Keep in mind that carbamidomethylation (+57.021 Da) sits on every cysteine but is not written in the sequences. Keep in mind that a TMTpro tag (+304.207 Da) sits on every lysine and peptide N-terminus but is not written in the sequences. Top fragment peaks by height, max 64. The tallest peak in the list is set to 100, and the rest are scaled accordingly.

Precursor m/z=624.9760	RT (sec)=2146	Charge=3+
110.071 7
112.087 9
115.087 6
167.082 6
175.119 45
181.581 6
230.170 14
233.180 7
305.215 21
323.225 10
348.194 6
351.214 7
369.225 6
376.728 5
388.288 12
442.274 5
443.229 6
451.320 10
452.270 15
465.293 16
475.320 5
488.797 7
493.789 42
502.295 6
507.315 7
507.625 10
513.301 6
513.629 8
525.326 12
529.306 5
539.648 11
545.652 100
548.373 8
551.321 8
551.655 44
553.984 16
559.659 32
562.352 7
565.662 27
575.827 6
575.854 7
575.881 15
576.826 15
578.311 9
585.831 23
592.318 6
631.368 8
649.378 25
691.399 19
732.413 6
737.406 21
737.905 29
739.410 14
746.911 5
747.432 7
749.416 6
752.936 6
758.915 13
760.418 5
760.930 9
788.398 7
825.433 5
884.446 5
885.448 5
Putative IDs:
1. GLSGQRT[Phospho]PS[Phospho]PPRR (confidence 99%)
PTMs: phosphorylation on T7 and phosphorylation on S9; Chemical formula: C66[13C]7H128N24[15N]2O27P2; Calculated mass: 1871.9093 Da; Precursor mass error: -1.7 ppm; Explained intensity: 23%; Source protein: Rootletin (CROCC, Q5TZA2); Protein positions: 486-498; Measured neutral mass: 1871.906 Da
Matched peaks:
ion	m/z
y_1	175.119
y_4	525.326
b_2	475.320
b_3	562.352
b_5	747.432
b_6 2+	452.270
y_4-H2O	507.315
y_6-H3PO4	691.399
b_7-H3PO4 2+	493.789
precursor-H3PO4 3+	592.318
imm R-NH3	112.087
intact tag	305.215

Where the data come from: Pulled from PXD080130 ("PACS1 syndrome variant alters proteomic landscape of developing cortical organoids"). Sample organism: Homo sapiens. Conditions of this sample: material: cortical organoids. enzyme=trypsin. Fragmentation was carried out by HCD, with Orbitrap Fusion Lumos as the instrument.